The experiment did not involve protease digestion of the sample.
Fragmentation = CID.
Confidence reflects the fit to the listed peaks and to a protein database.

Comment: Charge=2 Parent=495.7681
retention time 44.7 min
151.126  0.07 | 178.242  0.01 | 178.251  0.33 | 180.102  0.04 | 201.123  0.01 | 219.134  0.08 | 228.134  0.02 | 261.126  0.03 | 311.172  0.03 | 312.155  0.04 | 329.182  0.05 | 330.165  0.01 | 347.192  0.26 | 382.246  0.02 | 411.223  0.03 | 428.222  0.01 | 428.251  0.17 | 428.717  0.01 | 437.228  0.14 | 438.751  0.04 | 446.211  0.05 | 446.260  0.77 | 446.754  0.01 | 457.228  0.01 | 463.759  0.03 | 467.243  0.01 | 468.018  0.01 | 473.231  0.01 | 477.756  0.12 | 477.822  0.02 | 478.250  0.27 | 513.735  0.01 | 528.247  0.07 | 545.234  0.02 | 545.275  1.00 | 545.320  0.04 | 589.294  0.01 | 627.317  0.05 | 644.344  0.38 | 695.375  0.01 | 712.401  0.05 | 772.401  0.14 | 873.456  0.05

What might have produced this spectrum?
LM[Oxidation]NAVVQTV - high, 99%

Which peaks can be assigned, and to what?
201.12  y2-H2O
219.13  y2
228.13  internal-VQ
261.13  b2
311.17  b3-CH4SO
329.18  y3-H2O
330.17  y3-NH3
347.19  y3
428.25  y4-H2O
446.21  b4
446.26  y4
528.25  b5-NH3
545.28  b5
627.32  b6-NH3
644.34  b6
712.40  y7-H2O
772.40  b7
873.46  b8